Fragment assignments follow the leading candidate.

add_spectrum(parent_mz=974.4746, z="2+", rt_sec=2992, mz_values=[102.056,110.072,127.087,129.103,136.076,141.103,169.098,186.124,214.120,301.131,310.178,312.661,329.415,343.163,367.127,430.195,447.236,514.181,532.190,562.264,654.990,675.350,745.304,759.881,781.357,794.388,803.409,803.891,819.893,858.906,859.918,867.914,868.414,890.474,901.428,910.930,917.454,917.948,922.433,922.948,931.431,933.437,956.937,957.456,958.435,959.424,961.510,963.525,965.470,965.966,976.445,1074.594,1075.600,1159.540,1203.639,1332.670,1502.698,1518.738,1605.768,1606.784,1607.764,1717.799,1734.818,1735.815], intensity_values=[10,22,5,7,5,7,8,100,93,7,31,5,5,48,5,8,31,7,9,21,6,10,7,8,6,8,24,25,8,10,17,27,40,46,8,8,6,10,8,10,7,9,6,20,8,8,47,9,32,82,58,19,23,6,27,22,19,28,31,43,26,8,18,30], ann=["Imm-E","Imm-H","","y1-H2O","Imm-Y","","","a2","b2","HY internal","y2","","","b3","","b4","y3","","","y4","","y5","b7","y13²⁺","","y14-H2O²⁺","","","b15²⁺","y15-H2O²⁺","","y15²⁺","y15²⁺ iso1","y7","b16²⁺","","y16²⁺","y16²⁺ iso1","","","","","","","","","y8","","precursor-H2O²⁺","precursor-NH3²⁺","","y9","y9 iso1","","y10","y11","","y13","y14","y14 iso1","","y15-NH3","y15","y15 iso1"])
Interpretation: NVESGEEELASKLDHYK - firm
Modified residues: none
Calculated mass: 1946.9222 Da
Bond coverage: 14 of 16
Taxon: Homo sapiens
Observed mass: 1946.935 Da

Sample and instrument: Origin (species): Homo sapiens. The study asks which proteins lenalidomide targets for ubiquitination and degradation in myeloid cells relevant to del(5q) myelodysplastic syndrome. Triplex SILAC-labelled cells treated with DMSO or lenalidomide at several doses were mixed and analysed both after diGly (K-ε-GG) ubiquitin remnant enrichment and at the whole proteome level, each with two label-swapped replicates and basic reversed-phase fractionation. Recorded for this sample: extract: whole proteome; method: triplex SILAC (light/medium/heavy), basic reversed-phase fractionation, Q Exactive; silac mix: light DMSO, medium lenalidomide 1 uM, heavy lenalidomide 10 uM; fraction: 13. The digest was prepared with trypsin. The fragmentation method was HCD.